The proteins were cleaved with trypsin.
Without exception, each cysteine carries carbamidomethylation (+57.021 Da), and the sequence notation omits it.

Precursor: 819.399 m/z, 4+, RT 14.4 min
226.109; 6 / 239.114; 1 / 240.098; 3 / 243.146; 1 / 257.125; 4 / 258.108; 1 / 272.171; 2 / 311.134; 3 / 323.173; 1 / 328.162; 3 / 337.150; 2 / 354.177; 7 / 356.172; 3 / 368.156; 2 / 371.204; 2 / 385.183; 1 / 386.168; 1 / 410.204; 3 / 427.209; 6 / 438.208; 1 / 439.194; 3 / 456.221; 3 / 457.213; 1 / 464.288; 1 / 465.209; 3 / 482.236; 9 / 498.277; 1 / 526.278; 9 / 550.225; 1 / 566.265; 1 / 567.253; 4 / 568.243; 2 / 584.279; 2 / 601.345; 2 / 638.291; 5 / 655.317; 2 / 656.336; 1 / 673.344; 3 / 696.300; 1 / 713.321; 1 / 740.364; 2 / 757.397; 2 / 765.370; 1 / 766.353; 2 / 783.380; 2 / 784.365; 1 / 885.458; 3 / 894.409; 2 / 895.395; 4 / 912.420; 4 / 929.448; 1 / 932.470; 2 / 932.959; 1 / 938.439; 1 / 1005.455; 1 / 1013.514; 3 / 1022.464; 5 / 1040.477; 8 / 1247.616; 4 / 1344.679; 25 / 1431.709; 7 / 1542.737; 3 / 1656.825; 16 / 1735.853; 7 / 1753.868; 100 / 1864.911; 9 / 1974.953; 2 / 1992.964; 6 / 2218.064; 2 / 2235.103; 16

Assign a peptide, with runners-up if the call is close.
QAQQQAQEQPQQQPPQSPPHQQTQQQPR [probable]

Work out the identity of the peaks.
y2 272.171; y6 757.397; y7 885.458; y8 1013.514; y10 1247.616; y11 1344.679; y12 1431.709; y14 1656.825; y15 1753.868; y19 2235.103; b3 328.162; b4 456.221; b5 584.279; b6 655.317; b7 783.380; b8 912.420; b9 1040.477; y6-NH3 740.364; y13-NH3 1542.737; y15-H2O 1735.853; y16-NH3 1864.911; y16-H2O^2+ 932.470; y16-NH3^2+ 932.959; y17-NH3 1992.964; y19-NH3 2218.064; b3-NH3 311.134; b4-H2O 438.208; b4-NH3 439.194; b5-H2O 566.265; b5-NH3 567.253; b6-NH3 638.291; b7-H2O 765.370; b7-NH3 766.353; b8-H2O 894.409; b8-NH3 895.395; b9-H2O 1022.464; int QE-H2O 240.098; int QQ 257.125; int QE 258.108; int QPP 323.173; int QPQ 354.177; int QEQ-H2O 368.156; int QQQ 385.183; int QEQ 386.168; int PPQS 410.204; int QPQQ 482.236

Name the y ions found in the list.
y2, y6, y7, y8, y10, y11, y12, y14, y15 and y19.

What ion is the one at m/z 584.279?
The peak at m/z 584.279 is b5: the first 5 residues (QAQQQ), charge 1+.

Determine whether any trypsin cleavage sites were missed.
Missed sites: 0.